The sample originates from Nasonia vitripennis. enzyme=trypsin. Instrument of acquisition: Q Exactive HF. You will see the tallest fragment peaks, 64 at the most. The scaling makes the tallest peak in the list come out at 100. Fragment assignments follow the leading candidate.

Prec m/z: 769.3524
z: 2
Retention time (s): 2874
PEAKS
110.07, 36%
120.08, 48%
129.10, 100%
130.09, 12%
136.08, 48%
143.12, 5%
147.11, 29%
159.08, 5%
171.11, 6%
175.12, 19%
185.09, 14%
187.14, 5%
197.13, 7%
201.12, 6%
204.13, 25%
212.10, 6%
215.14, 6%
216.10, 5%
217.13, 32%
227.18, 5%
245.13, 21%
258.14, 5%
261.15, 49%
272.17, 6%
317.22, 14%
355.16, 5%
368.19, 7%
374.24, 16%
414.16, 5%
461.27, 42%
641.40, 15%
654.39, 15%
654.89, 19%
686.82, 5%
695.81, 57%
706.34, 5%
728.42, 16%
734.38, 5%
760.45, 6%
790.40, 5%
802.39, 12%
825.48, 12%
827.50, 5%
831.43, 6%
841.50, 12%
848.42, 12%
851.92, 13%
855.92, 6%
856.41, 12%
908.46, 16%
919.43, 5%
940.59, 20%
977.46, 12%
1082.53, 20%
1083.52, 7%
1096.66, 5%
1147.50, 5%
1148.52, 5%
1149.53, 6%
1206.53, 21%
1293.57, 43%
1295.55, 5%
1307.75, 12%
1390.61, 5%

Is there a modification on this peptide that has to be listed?
Yes; carbamidomethylation on C9.

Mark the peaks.
y1 = 147.11; y2 = 204.13; y3 = 261.15; y4 = 374.24; y5 = 461.27; y7 = 734.38; y8 = 848.42; y9 = 977.46; y11 = 1149.53; y12 = 1206.53; y13 = 1293.57; y14 = 1390.61; y14^2 = 695.81; b2 = 245.13; y1-H2O = 129.10; y1-NH3 = 130.09; y14-H2O^2 = 686.82; a2 = 217.13; int IG-CO = 143.12; int IG = 171.11; int PS = 185.09; int IS = 201.12; int SIG = 258.14; int PSGGD = 414.16; immonium F = 120.08

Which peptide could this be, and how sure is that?
FPSGGDENC[+57.0215]ISIGGK [confident, 99%]

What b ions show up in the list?
b2.

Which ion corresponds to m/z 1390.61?
Ion y14 is the peak at m/z 1390.61: the last 14 residues (PSGGDENCISIGGK), charge 1+.

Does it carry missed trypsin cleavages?
Count: 0.

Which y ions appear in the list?
y1, y2, y3, y4, y5, y7, y8, y9, y11, y12, y13 and y14.